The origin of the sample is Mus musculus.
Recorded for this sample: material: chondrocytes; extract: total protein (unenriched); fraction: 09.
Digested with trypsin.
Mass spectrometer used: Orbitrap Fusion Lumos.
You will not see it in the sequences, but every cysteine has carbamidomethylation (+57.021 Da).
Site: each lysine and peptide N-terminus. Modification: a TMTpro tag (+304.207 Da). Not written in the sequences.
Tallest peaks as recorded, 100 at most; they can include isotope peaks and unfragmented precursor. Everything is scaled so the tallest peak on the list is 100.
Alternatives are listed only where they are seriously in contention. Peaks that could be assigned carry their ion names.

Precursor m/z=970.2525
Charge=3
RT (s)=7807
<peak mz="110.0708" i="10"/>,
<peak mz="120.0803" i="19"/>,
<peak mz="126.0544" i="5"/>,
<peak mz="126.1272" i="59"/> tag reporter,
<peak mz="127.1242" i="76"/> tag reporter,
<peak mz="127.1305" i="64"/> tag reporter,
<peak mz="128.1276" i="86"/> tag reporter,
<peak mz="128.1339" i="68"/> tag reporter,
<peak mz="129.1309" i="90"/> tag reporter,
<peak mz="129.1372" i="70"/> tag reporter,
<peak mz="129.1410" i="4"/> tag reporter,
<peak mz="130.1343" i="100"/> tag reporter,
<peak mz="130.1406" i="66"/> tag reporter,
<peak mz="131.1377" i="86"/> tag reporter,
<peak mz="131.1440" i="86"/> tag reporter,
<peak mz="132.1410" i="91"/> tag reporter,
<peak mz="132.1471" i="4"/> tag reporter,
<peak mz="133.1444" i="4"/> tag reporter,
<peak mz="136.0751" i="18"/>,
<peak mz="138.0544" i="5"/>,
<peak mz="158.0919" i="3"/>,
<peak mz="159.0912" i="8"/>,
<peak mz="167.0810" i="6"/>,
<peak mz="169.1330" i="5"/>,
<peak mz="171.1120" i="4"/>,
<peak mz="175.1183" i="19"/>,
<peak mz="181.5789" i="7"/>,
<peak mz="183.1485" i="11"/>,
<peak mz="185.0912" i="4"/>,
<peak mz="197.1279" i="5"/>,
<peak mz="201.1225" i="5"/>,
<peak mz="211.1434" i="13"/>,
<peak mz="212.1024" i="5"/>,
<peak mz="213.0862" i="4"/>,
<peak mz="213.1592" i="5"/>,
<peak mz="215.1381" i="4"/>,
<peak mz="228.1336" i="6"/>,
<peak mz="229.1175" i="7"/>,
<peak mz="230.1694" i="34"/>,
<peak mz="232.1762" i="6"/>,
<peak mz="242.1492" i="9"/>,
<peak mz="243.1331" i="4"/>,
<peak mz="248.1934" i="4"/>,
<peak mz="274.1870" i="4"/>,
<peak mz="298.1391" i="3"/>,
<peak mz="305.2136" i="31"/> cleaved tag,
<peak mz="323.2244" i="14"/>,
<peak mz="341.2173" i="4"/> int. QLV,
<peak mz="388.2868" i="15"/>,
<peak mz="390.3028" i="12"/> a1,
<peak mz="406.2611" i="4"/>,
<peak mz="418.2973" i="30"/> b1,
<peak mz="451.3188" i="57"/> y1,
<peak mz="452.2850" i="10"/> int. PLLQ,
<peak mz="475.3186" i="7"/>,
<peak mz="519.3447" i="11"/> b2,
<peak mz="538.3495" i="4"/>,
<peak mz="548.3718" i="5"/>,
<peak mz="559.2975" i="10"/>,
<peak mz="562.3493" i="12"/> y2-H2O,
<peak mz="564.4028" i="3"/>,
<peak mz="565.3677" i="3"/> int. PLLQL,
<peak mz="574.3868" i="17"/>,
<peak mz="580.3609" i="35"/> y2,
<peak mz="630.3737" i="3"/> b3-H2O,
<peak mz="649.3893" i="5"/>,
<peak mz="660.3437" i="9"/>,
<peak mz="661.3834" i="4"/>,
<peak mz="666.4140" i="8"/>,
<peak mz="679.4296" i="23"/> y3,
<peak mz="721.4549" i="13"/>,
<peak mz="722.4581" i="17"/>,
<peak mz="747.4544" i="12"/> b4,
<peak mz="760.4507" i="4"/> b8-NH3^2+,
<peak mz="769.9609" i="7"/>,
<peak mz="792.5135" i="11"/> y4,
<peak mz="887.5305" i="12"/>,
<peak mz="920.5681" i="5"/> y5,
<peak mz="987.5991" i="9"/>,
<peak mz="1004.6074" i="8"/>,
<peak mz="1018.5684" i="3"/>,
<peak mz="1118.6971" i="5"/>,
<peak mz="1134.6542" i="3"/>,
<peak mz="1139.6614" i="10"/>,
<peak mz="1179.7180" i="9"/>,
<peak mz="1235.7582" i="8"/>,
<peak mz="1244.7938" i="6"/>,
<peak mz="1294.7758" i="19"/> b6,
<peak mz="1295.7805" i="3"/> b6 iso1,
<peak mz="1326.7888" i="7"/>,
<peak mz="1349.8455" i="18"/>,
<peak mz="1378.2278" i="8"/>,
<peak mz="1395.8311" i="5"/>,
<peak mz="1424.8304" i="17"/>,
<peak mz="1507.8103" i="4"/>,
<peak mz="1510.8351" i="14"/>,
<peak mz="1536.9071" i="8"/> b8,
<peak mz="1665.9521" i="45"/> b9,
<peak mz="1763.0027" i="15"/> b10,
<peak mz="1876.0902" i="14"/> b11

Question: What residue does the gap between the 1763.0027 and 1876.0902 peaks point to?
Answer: A gap of 113.0875 fits leucine or isoleucine (L/I), residue mass 113.0841.

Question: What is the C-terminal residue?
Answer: Lysine (K)

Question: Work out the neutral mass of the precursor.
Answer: 2907.736 Da, where the mass equals 3 times (m/z − 1.00728).

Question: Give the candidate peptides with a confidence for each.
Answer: LTEVKDELEPLLQLVEK
Assignment confidence: 99%
Runners-up: none